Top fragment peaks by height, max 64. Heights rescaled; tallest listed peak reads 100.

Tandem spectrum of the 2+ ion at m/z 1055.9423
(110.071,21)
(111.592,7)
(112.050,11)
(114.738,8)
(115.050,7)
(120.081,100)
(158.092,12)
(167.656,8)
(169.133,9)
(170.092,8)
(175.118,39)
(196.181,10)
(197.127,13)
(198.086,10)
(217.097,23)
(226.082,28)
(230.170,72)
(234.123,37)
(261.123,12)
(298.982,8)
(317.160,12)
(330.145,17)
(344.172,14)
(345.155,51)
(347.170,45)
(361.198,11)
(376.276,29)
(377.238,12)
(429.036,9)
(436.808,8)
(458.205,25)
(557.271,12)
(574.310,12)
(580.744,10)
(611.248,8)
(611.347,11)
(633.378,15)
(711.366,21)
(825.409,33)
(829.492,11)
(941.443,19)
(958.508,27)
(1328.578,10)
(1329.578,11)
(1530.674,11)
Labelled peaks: 120.081 imm F; 175.118 y1; 825.409 y6; 458.205 b4-H3PO4; 110.071 imm H; 711.366 y5; 330.145 b3-H3PO4; 344.172 y2-NH3; 574.310 y4; 261.123 b2; 557.271 b5-H3PO4; 158.092 y1-NH3; 1329.578 y10 M+1; 361.198 y2; 1328.578 y10
Rank 1: (ac)-AFS(ph)QVQC(cam)LDDNHVNWR (confident, 99%)
Modified residues: acetylation on the N-terminus, phosphorylation on S3 and carbamidomethylation on C7
Monoisotopic mass: 2109.8728 Da
Error: -1.3 ppm
Matched intensity: 39%
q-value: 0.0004
Protein match: Protein FAM83G (FAM83G, A6ND36)
Residues: 2-17
Neutral mass: 2109.870 Da

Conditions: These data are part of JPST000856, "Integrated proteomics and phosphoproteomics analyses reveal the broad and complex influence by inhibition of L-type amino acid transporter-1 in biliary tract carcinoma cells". organism=Homo sapiens. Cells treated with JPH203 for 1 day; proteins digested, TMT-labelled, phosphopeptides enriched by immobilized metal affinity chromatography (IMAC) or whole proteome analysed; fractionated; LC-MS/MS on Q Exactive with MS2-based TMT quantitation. Sample details: strain: HuCCT1; material: biliary tract cancer cells; extract: IMAC phosphopeptide enrichment. Proteolysis: trypsin. The mass spectrometer was Q Exactive.